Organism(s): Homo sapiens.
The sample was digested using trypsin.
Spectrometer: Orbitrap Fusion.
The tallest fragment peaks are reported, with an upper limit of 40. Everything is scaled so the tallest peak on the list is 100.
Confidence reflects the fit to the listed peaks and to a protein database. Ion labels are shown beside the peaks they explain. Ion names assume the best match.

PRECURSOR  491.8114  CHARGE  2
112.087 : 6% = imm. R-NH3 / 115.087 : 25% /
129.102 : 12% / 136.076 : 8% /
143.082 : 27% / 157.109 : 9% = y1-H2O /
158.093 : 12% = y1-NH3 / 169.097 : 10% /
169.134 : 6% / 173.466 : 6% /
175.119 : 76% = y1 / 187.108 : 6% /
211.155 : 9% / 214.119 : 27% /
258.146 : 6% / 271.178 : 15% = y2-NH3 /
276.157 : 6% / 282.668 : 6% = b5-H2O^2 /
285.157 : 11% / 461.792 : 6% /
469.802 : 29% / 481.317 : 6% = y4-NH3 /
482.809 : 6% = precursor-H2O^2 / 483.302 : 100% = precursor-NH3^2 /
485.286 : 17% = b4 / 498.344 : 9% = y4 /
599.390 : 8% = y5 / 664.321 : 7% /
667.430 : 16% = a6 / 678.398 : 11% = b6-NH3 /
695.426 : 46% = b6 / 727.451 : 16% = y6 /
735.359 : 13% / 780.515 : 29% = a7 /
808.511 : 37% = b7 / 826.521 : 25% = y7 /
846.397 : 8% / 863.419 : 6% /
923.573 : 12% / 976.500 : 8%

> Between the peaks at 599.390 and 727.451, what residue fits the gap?
The residue matching the gap of 128.061 is glutamine (Q), residue mass 128.059.

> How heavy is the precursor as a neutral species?
981.608 Da = 2 × (m/z − 1.00728).

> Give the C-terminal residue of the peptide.
R = arginine.

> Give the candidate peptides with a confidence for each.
{"RVQTPLLR": "99%"}

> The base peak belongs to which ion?
The ion at m/z 483.302 is precursor-NH3^2, corresponding to the whole peptide after loss of ammonia.